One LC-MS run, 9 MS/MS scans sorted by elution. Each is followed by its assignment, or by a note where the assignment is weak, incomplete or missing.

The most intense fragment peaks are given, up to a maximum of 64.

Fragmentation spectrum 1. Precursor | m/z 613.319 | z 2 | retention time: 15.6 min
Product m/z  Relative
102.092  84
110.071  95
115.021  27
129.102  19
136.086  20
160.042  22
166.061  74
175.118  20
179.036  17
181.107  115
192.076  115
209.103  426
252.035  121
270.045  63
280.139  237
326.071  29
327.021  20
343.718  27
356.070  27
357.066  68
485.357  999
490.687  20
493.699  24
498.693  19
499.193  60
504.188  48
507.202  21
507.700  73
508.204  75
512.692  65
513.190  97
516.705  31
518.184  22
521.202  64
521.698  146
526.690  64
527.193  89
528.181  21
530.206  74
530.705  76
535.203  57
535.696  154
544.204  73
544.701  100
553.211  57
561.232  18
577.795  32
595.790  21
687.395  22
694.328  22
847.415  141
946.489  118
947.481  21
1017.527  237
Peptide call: AHAVGNQ(deam)TTIGR (45%); or AHAVGN(deam)QTTIGR (25%)
These differ only in where the modification sits.
Peak annotations, assuming the first:
H immonium 110.071
y1 175.118
a2 181.107
b2 209.103
b3 280.139
y11^2+ 577.795
y8 847.415
y9 946.489
y10 1017.527

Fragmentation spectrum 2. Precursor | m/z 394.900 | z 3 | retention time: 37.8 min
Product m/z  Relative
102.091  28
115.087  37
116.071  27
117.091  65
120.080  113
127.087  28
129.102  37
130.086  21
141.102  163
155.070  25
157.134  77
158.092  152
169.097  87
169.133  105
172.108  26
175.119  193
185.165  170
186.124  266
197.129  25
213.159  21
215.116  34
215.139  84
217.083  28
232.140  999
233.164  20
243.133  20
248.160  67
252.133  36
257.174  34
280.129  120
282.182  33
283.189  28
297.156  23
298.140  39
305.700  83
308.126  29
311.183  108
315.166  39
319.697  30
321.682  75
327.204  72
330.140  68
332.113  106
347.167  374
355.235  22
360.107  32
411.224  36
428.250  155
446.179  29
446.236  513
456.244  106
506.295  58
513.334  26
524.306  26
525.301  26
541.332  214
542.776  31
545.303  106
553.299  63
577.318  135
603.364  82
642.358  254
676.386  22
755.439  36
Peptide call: IEK(cam)LPVVDGR (75%)
Peak annotations:
y1-NH3 158.092
PV-CO internal 169.133
y1 175.119
PV internal 197.129
y2-NH3 215.116
a2 215.139
y2 232.140
b2 243.133
EK(cam)-H2O internal 297.156
b5-NH3^2+ 311.183
EK(cam) internal 315.166
b5^2+ 319.697
y6^2+ 321.682
y3-NH3 330.140
y3 347.167
b3-NH3 411.224
b3 428.250
y4 446.236
b4-NH3 524.306
EK(cam)LP internal 525.301
b4 541.332
y5 545.303
y6 642.358
y7 755.439

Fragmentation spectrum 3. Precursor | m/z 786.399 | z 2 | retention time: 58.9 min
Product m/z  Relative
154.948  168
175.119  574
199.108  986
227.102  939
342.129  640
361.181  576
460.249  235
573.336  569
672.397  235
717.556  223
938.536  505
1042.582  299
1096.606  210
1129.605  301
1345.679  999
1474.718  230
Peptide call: PEDTSEQLVIVGER (99%)
Chemical formula: C66H110N18O26
Explained intensity: 86%
Peak annotations:
y1 175.119
a2 199.108
b2 227.102
b3 342.129
y3 361.181
y4 460.249
y5 573.336
y6 672.397
y9 1042.582
y10 1129.605
y12 1345.679
y13 1474.718

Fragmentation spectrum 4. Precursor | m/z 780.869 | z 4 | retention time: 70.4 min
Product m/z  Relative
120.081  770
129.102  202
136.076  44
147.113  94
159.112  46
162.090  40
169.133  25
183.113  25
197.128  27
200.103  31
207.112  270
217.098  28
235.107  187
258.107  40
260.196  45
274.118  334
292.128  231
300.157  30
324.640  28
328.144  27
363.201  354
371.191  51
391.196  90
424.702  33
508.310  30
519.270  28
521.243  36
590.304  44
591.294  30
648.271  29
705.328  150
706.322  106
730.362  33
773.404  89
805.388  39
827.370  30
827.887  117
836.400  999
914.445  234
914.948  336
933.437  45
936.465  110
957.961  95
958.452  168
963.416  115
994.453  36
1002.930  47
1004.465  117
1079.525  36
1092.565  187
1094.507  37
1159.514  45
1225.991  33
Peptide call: RSEAGM(ox)VTDPVTC(cam)RPDNTLAQ(deam)VDALC(cam)AR (70%)
Peak annotations:
b6^2+ 324.640
b8^2+ 424.702
y4 519.270
y5 590.304
b6 648.271
y6 705.328
b19^3+ 706.322
y8 933.437
b9 963.416
y9 1004.465
y19^2+ 1079.525
b20^2+ 1094.507
b11 1159.514

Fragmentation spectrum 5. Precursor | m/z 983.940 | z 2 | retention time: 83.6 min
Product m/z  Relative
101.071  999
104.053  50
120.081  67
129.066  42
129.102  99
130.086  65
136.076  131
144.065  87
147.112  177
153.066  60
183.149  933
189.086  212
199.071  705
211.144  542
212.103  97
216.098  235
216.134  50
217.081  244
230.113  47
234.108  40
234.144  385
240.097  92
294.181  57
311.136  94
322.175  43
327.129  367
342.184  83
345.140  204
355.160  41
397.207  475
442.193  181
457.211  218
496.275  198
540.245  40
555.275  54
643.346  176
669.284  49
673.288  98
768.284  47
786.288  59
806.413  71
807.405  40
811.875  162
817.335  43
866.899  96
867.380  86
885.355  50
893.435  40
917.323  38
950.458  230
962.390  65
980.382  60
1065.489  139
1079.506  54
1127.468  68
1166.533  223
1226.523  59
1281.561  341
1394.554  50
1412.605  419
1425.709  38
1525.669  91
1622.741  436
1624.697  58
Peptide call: N(deam)TQPIMDTDGSYFVYSK (90%); or NTQ(deam)PIMDTDGSYFVYSK (5%)
These differ only in where the modification sits.
Chemical formula: C87H127N19O31S
Explained intensity: 87%
Peak annotations, assuming the first:
Q immonium 101.071
M immonium 104.053
F immonium 120.081
y1-H2O 129.102
y1-NH3 130.086
Y immonium 136.076
y1 147.112
PI-CO internal 183.149
a2 189.086
b2-H2O 199.071
PI internal 211.144
TQ-H2O internal 212.103
y2-H2O 216.134
b2 217.081
TQ internal 230.113
y2 234.144
YF internal 311.136
b3-H2O 327.129
PIM internal 342.184
b3 345.140
y3 397.207
b4 442.193
PIMD internal 457.211
y4 496.275
b5 555.275
y5 643.346
b6-NH3 669.284
PIMDTD internal 673.288
y6 806.413
y14^2+ 811.875
y15-H2O^2+ 866.899
y15-NH3^2+ 867.380
b8-NH3 885.355
y7 893.435
y8 950.458
y9 1065.489
y10 1166.533
y11 1281.561
y12 1412.605
y13 1525.669
y14 1622.741

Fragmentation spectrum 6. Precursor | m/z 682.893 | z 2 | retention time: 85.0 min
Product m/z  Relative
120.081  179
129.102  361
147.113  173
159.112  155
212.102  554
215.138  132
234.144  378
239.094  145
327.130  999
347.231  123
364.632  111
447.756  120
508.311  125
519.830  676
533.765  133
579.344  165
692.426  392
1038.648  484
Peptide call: PNDPPTIVAILSK (90%)
Chemical formula: C62H105N15O19
Explained intensity: 74%
Peak annotations:
y1-H2O 129.102
y1 147.113
b2 212.102
TI internal 215.138
y2 234.144
b3 327.130
y3 347.231
PPTIV internal 508.311
y10^2+ 519.830
y10 1038.648

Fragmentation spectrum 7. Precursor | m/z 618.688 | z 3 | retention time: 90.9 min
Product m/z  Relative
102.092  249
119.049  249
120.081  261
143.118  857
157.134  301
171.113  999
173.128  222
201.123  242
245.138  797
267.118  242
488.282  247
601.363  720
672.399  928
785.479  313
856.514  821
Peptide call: AVVTGAGSGIGQALAIELAR (90%)
Chemical formula: C80H140N24O26
Explained intensity: 72%
Peak annotations:
a2 143.118
b2 171.113
VT-CO internal 173.128
VT internal 201.123
y4 488.282
y5 601.363
y6 672.399
y7 785.479
y8 856.514

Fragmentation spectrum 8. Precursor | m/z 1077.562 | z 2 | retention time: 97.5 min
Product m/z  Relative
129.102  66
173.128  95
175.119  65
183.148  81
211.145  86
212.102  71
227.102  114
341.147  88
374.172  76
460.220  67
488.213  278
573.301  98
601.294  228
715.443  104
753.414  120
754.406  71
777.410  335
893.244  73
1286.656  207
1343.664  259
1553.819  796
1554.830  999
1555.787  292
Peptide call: GGPQ(deam)FLPLGPSSAGGDTIAAALR (85%)
Chemical formula: C95H152N26O31
Explained intensity: 79%
Peak annotations:
y1 175.119
LP-CO internal 183.148
LP internal 211.145
b3 212.102
PQ(deam) internal 227.102
b4 341.147
PQ(deam)F internal 374.172
a5 460.220
b5 488.213
a6 573.301
b6 601.294
y7 715.443
y17^2+ 777.410
y14 1286.656
y17 1553.819
y17 isotope 1554.830

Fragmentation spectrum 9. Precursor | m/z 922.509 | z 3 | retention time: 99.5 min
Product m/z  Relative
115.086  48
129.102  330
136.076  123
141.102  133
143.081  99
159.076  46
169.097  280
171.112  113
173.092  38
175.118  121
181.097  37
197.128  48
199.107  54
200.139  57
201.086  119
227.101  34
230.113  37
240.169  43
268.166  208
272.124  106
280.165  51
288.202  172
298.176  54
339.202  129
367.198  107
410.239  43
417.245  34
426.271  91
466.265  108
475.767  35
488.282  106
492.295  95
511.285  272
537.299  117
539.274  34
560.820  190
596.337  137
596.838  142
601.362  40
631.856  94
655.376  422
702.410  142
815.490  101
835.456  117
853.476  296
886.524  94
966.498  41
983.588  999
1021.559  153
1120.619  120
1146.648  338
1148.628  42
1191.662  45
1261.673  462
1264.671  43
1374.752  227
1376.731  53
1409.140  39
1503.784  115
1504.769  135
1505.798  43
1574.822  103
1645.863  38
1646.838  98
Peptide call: SAAKPTVPTPAVAAELDYPALTLAQ(deam)LR (99%)
Chemical formula: C125H205N31O39
Explained intensity: 89%
Peak annotations:
AA-CO internal 115.086
Y immonium 136.076
PA-CO internal 141.102
AA internal 143.081
b2 159.076
PA internal 169.097
AV internal 171.112
AE-CO internal 173.092
y1 175.118
PT-H2O internal 181.097
VP internal 197.128
PT internal 199.107
AK internal 200.139
AE internal 201.086
b3 230.113
PAV internal 268.166
AAE internal 272.124
PTV-H2O internal 280.165
y2 288.202
PTV internal 298.176
PAVA internal 339.202
PTPA internal 367.198
PAVAA internal 410.239
y3 417.245
KPTV internal 426.271
PTPAV internal 466.265
b10^2+ 475.767
y4 488.282
y9^2+ 492.295
b11^2+ 511.285
PTPAVA internal 537.299
b6-NH3 539.274
b12^2+ 560.820
b13^2+ 596.337
b13^2+ isotope 596.838
y5 601.362
b14^2+ 631.856
b7 655.376
y6 702.410
y7 815.490
b9-H2O 835.456
b9 853.476
y8 886.524
y9 983.588
b11 1021.559
b12 1120.619
y10 1146.648
b13 1191.662
y11 1261.673
y12 1374.752
y13 1503.784
y14 1574.822
y15 1645.863

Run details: Sample details: organism: Mycobacterium smegmatis; material: cell lysate immunoprecipitate; treatment: anti-FLAG pull-down; time: 12 h growth. The peptides come from proteins digested with trypsin. MS2 spectra: HCD, acquired on orbitrap.